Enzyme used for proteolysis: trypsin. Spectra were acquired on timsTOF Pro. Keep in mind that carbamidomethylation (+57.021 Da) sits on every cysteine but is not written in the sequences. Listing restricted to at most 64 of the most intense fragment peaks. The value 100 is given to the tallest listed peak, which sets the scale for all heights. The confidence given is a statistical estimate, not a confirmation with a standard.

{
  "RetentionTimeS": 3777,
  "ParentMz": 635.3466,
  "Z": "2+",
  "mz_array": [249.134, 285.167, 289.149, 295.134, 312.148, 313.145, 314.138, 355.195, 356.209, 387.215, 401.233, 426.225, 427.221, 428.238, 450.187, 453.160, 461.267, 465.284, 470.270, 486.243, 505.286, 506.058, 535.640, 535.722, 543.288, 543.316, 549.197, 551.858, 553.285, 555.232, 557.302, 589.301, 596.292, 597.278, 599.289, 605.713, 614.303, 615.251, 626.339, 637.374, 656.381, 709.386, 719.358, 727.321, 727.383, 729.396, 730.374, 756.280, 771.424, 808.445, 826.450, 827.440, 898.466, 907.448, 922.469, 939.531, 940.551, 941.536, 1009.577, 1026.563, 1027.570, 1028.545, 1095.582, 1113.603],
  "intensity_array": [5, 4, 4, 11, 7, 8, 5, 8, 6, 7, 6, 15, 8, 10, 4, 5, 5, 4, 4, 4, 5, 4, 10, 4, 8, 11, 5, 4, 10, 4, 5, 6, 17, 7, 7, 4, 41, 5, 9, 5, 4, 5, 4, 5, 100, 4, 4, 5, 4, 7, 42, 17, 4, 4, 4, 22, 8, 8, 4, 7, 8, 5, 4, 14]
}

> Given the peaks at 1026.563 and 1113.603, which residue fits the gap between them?
Gap: 87.040 | Match: serine (S) | Residue mass: 87.032

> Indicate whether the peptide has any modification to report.
Yes, it has carbamylation on the N-terminus.

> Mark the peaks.
y4+ at 486.243, y5+ at 614.303, y6+ at 727.383, y7+ at 826.450, y8+ at 939.531, y8++ at 470.270, y9+ at 1026.563, y10+ at 1113.603, y10++ at 557.302, y5-NH3+ at 597.278, y10-H2O+ at 1095.582, b3-H2O+ at 313.145, b4-H2O+ at 426.225, b8-NH3+ at 898.466, b10-H2O++ at 553.285, prec-H2O++ at 626.339, y9+ isotope at 1027.570

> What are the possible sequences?
1. [Carbamyl]-LSSLVIQMAHK | strong, 85%
2. something unlisted | very weak, 15%

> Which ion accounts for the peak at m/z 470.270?
The annotation at m/z 470.270 is y8++, which stands for the last 8 residues (LVIQMAHK), charge 2+.

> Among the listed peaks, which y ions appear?
y4, y5, y6, y7, y8, y9 and y10.

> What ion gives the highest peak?
The signal at m/z 727.383 corresponds to y6+, namely the last 6 residues (IQMAHK), charge 1+.